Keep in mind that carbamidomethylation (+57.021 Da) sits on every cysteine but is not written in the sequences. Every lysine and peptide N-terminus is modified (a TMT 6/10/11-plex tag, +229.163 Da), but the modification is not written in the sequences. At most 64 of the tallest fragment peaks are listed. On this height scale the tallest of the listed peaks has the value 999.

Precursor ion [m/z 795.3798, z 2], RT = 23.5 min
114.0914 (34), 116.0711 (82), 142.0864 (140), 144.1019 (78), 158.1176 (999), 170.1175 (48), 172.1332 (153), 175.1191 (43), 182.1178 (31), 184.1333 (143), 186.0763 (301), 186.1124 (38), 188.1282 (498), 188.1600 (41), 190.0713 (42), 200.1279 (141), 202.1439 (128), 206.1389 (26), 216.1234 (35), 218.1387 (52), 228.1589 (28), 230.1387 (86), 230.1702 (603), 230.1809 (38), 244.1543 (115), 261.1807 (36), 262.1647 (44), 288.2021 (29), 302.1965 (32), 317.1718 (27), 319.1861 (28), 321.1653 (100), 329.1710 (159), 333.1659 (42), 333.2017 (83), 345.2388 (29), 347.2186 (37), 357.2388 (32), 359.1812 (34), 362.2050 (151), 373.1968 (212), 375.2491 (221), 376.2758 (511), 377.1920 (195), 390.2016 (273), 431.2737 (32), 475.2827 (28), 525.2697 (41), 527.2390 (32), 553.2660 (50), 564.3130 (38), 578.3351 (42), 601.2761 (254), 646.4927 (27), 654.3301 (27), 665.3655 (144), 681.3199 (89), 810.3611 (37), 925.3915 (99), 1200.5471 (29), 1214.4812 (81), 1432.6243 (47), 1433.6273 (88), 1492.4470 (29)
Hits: {"CYQEDSSDK": 0.99}
PTMs: only the fixed ones; Elemental formula: C60[13C]8H106N14[15N]2O25S; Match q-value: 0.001; From protein: Lysine-specific demethylase 2A (Kdm2a, P59997); Position in protein: 675-683; Species: Mus musculus
Identified fragments:
  376.28 y1 +K
  578.34 y3 +SD
  665.37 y4 +S
  1200.55 y8
  390.20 b1 +C
  553.27 b2 +Y
  681.32 b3 +Q
  810.36 b4 +E
  925.39 b5 +D
  1214.48 b8 +SSD
  362.21 a1
  525.27 a2
  230.17 cleaved tag

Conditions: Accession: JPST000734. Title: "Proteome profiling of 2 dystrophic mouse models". The sample was taken from Mus musculus. Sample details: strain: C57BL/6 background; material: tibialis anterior muscle; health: mixed: healthy and Duchenne muscular dystrophy models; time: 16 weeks of age; multiplexed genotypes: wild type, mdx, mdx52 (3 mice each); fraction: IEF fraction 20. Cleaved with trypsin. Fragment spectra were generated by HCD and measured on Q Exactive.